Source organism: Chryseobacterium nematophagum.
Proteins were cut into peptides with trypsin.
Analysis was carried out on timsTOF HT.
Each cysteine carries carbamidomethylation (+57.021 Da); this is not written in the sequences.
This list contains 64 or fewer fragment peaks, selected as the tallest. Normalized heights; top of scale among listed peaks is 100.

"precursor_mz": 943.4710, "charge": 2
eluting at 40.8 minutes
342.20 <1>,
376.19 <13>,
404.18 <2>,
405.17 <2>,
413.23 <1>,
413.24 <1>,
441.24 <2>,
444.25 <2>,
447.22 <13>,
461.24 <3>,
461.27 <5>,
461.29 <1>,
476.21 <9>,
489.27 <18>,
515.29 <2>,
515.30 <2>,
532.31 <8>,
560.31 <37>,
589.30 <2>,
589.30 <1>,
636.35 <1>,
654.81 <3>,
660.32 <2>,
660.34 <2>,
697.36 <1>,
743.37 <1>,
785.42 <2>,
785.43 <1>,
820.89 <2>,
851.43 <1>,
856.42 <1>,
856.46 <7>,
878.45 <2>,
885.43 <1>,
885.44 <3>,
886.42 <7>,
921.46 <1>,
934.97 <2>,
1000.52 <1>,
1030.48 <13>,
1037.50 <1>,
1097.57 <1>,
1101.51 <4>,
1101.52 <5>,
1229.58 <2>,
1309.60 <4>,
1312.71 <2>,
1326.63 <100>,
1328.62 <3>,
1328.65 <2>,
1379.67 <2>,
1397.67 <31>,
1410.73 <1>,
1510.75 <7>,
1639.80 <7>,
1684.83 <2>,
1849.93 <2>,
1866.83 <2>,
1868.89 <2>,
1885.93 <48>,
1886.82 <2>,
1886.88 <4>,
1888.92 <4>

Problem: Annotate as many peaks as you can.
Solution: {"405.17": "y(3) +DDR", "476.21": "y(4) +A", "589.30": "y(5) +I", "660.34": "y(6) +A", "886.42": "y(8) +PE", "1030.48": "y(10) +SG", "1101.52": "y(11) +A", "1229.58": "y(12) +Q", "1326.63": "y(13) +P", "1397.67": "y(14) +A", "1510.75": "y(15) +I", "1639.80": "y(16) +E", "376.19": "b(3) +FVE", "489.27": "b(4) +I", "560.31": "b(5) +A", "785.42": "b(7) +PQ", "856.46": "b(8) +A", "1000.52": "b(10) +SG", "1097.57": "b(11) +P", "1410.73": "b(14) +EAI", "1309.60": "y(13)-NH3", "654.81": "y(13)-H2O++", "1379.67": "y(14)-H2O", "461.27": "a(4)", "532.31": "a(5)", "1885.93": "precursor", "342.20": "internal-VEI"}

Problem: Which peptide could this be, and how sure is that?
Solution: FVEIAPQASGPEAIADDR (99%)

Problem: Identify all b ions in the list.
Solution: b3, b4, b5, b7, b8, b10, b11 and b14.

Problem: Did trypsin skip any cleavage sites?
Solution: No missed sites.

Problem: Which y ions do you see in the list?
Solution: y3, y4, y5, y6, y8, y10, y11, y12, y13, y14, y15 and y16.

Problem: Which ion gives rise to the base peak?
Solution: It is y(13) at m/z 1326.63: the last 13 residues (PQASGPEAIADDR), charge 1+.